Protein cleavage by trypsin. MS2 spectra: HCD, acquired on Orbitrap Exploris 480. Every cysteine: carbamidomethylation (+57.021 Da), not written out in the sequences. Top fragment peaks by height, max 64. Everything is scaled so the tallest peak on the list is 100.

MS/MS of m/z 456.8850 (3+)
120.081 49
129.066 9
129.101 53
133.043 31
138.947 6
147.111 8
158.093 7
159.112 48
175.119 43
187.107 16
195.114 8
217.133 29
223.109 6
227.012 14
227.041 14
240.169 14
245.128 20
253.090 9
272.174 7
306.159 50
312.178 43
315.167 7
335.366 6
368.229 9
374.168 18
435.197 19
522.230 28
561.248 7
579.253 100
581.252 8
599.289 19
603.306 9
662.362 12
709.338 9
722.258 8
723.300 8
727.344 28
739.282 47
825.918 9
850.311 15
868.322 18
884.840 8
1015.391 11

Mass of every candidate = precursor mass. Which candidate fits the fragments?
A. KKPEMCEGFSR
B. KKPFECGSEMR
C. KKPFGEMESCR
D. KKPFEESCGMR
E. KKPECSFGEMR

B, sequence KKPFECGSEMR.

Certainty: 0.99
Fragment matches: imm F at 120.08, b_2^2+ at 129.10, imm C(cam) at 133.04, y_1-NH3 at 158.09, y_1 at 175.12, internal-PF-CO at 217.13, b_2-NH3 at 240.17, internal-PF at 245.13, y_2 at 306.16, internal-PFE at 374.17, y_3 at 435.20, y_4 at 522.23, y_5-H2O at 561.25, y_5 at 579.25, y_6-NH3 at 722.26, y_6 at 739.28, y_7-H2O at 850.31, y_7 at 868.32, y_8 at 1015.39